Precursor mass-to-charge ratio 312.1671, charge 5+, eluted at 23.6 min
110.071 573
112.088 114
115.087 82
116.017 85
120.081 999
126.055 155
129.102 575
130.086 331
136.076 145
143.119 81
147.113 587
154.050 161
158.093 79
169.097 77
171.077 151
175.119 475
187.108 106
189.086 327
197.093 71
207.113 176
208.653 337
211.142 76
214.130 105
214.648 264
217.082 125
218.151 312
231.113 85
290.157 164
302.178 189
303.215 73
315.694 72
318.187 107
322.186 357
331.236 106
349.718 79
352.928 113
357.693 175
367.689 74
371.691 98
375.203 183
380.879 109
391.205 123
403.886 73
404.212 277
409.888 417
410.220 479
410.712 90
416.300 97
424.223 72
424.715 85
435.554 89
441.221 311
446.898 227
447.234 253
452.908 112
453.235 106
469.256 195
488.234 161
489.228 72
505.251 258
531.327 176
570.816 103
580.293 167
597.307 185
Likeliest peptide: LSESHRLHQFFR, secure
PTMs: none | Molecular formula: C70H105N23O18 | Theoretical neutral mass: 1555.8008 Da | Intensity explained: 35% | Bond coverage: 8 of 11 | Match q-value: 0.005 | Protein: Spectrin alpha chain, non-erythrocytic 1 (Sptan1, P16546) | Residues: 1760-1771 | Organism: Mus musculus | Order taken from the database: L1-S2, H5-L7
Fragment assignments: 110.071 -> Imm-H, 112.088 -> Imm-R-NH3, 120.081 -> Imm-F, 158.093 -> y1-NH3, 175.119 -> y1, 322.186 -> y2, 367.689 -> y5++, 380.879 -> y8+++, 409.888 -> y9+++, 410.220 -> y9+++ M+1, 452.908 -> y10+++, 469.256 -> y3, 570.816 -> y8++, 580.293 -> y4-NH3, 597.307 -> y4

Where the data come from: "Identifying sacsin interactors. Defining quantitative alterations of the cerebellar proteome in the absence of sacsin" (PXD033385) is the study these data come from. The study covers Homo sapiens and Mus musculus. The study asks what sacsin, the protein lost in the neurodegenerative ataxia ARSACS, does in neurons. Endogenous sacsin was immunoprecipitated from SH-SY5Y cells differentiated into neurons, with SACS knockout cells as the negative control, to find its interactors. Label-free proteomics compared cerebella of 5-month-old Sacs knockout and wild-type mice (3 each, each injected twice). Sample conditions: strain: C57BL/6; material: cerebellum; genotype: Sacs knockout; extract: whole tissue lysate (8 M urea); method: Orbitrap Exploris 480. The peptides result from digestion with trypsin. Precursor fragmentation: HCD.